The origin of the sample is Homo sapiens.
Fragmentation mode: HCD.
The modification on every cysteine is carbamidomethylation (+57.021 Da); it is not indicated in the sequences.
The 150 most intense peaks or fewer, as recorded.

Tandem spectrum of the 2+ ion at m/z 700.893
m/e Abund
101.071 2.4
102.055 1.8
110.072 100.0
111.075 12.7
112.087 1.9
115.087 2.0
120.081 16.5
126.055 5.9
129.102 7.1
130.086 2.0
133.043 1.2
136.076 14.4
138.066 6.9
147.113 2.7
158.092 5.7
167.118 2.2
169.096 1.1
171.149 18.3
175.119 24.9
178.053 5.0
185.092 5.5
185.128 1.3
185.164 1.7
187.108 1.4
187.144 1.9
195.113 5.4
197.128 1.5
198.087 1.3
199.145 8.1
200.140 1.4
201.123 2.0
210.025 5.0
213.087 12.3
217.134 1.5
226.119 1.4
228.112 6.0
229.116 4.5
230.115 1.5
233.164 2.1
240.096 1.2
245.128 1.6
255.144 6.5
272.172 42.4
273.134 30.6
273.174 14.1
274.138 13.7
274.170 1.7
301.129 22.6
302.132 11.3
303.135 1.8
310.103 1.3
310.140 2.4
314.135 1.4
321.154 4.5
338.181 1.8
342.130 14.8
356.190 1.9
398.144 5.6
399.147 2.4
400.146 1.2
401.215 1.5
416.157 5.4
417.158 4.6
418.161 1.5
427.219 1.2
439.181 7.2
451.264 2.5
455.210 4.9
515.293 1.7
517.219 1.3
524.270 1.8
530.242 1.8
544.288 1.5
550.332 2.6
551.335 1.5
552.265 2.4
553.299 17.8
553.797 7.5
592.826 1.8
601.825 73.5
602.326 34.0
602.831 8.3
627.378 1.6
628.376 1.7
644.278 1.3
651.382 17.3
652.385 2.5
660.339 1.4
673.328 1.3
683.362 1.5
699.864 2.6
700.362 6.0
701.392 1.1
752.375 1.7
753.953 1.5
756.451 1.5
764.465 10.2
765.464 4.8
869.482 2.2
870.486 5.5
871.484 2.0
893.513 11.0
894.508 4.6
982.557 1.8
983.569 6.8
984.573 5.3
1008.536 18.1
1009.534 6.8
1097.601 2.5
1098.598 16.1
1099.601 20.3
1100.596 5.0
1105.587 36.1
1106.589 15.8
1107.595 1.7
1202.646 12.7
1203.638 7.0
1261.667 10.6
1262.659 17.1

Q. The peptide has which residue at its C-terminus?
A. That is arginine (R).

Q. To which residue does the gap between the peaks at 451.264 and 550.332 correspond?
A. The peaks are 99.068 apart, matching valine (V) with residue mass 99.068.

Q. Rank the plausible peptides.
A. VVPPDEITVIYR (99%)

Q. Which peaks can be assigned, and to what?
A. immonium E = 102.055, immonium R-NH3 = 112.087, immonium Y = 136.076, y(1)-NH3 = 158.092, a(2) = 171.149, y(1) = 175.119, b(2) = 199.145, internal-PPD = 310.140, y(2)-NH3 = 321.154, y(2) = 338.181, internal-PDE = 342.130, internal-PPDE = 439.181, y(3) = 451.264, y(9)-H2O²⁺ = 544.288, y(4) = 550.332, y(4) iso1 = 551.335, internal-PPDEI = 552.265, y(9)²⁺ = 553.299, y(9)²⁺ iso1 = 553.797, y(10)-H2O²⁺ = 592.826, y(10)²⁺ = 601.825, y(10)²⁺ iso1 = 602.326, y(10)²⁺ iso2 = 602.831, y(5) = 651.382, y(5) iso1 = 652.385, y(6) = 764.465, y(6) iso1 = 765.464, y(7) = 893.513, y(7) iso1 = 894.508, y(8) = 1008.536, y(8) iso1 = 1009.534, y(9) = 1105.587, y(9) iso1 = 1106.589, y(9) iso2 = 1107.595, y(10) = 1202.646

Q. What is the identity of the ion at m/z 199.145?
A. The peak at m/z 199.145 is assigned to b(2), which represents the first 2 residues (VV), charge 1+.

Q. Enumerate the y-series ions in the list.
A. y1, y2, y3, y4, y5, y6, y7, y8, y9 and y10.